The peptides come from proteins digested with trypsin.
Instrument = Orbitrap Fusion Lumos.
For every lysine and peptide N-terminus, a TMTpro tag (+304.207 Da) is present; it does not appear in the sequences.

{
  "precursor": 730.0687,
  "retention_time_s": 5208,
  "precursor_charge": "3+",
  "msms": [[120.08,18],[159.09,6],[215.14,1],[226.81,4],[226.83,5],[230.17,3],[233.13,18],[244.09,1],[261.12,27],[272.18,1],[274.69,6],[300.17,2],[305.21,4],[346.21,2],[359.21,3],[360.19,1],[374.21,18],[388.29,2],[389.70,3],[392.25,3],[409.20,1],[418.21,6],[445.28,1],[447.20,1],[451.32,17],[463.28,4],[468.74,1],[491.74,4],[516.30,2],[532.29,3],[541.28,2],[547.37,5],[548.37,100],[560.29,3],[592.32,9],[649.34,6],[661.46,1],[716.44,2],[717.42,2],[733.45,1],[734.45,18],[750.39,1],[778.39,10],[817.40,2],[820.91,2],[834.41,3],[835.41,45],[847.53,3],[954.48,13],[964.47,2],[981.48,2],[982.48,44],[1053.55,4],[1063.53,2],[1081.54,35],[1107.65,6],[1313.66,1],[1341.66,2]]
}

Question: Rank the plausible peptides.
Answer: SAEGEGFVPYLWPK
How sure: secure

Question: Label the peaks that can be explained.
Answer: y2 548.37; b6 835.41; b7 982.48; b8 1081.54; int. PY 261.12; int. PYL 374.21; F immonium 120.08; y3 734.45; int. PY-CO 233.13; y1 451.32; a7 954.48; b5 778.39; b3 592.32; W immonium 159.09; y2²⁺ 274.69; b4 649.34; y6 1107.65; b2 463.28; a8 1053.55; intact tag 305.21; int. PYLW 560.29; y4 847.53; y3-NH3²⁺ 359.21; b1 392.25; b10 1341.66; y3-NH3 717.42; b7-H2O 964.47; b6-H2O 817.40; b8-H2O 1063.53; int. LW 300.17; y3-H2O 716.44; int. LW-CO 272.18; int. GEG 244.09; int. VPY 360.19; b2-H2O 445.28; a5 750.39; a10 1313.66

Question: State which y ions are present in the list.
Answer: y1, y2, y3, y4 and y6.